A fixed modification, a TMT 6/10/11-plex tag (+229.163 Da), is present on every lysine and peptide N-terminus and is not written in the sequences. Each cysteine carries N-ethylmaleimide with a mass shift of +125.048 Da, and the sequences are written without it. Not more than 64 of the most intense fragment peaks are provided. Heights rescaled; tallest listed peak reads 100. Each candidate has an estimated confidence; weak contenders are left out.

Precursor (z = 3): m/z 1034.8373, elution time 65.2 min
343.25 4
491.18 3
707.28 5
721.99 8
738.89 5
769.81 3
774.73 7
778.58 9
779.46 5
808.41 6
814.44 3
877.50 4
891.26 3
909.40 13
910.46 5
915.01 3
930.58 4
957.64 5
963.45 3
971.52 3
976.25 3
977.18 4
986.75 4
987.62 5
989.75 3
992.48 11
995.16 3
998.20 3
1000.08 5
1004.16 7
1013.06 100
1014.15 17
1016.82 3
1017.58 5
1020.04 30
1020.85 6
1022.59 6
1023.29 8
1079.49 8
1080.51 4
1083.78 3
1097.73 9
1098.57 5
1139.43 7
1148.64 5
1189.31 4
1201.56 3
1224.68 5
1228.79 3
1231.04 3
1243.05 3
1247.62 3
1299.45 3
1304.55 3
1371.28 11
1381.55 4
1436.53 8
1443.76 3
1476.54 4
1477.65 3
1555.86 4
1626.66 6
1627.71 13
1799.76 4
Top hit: LPSVSDENENQLAGDGPAGLTTSEGAMGR (high, 90%)
Error: +4.1 ppm
Cleavages seen: 13 of 28
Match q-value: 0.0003
From protein: Consortin (Cnst, Q8CBC4)
Location: 32-60
Precursor neutral mass: 3101.490 Da
Fragment matches:
- b1, 343.25
- y5, 491.18
- y7, 707.28
- y16(2+), 738.89
- b12(2+), 778.58
- y8, 808.41
- y9, 909.40
- y9 isotope, 910.46
- b7, 957.64
- b17(2+), 977.18
- y10, 1022.59
- y11, 1079.49
- y11 isotope, 1080.51
- b20(2+), 1097.73
- y13, 1247.62
- y14, 1304.55
- y16, 1476.54
- y16 isotope, 1477.65
- b12, 1555.86
- b13, 1626.66

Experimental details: Biological source: Mus musculus. The peptides result from digestion with trypsin. Mass spectrometer LTQ Orbitrap Velos, fragmentation CID. Fragment m/z values are accurate only to about 0.5.